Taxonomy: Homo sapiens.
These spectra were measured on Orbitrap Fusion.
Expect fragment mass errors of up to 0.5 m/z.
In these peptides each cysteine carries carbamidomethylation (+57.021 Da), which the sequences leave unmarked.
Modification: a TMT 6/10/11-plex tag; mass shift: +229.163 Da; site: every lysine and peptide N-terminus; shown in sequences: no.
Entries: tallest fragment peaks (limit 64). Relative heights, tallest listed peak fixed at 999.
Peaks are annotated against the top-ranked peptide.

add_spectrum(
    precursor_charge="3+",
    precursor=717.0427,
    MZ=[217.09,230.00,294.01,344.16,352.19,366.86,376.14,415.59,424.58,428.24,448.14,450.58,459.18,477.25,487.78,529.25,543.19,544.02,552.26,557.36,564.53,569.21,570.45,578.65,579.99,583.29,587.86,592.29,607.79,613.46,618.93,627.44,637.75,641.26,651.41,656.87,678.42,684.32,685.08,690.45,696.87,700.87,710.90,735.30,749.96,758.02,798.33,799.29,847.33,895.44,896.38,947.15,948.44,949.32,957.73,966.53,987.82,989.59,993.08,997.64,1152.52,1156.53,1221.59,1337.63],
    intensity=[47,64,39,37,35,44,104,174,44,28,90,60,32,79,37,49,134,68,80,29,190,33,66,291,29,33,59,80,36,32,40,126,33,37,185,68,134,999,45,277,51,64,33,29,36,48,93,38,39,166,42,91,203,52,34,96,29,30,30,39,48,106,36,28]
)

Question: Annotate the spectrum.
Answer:
  376.14 y1 +K
  477.25 y2 +T
  564.53 y3 +S
  651.41 y4 +S
  798.33 y5 +F
  895.44 y6 +P
  448.14 y6++
  966.53 y7 +A
  1152.52 y9 +GE
  415.59 b3++ +KQD
  997.64 b4 +S[+79.9663]
  592.29 b6++ +GE
  749.96 b9++ +APF
  459.18 y2-H2O
  948.44 y7-H2O
  1221.59 y10-H3PO4
  543.19 b6-H3PO4++
  1156.53 b7-H3PO4
  578.65 b7-H3PO4++
  627.44 b8-H3PO4++
  700.87 b9-H3PO4++
  684.32 precursor-H3PO4+++
  799.29 y5 M+1
  896.38 y6 M+1
  949.32 y7-H2O M+1

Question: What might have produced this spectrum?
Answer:
- KQDS[+79.9663]GEAPFSSTK (confidence 99%)

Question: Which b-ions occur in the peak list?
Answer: b3, b4, b6 and b9.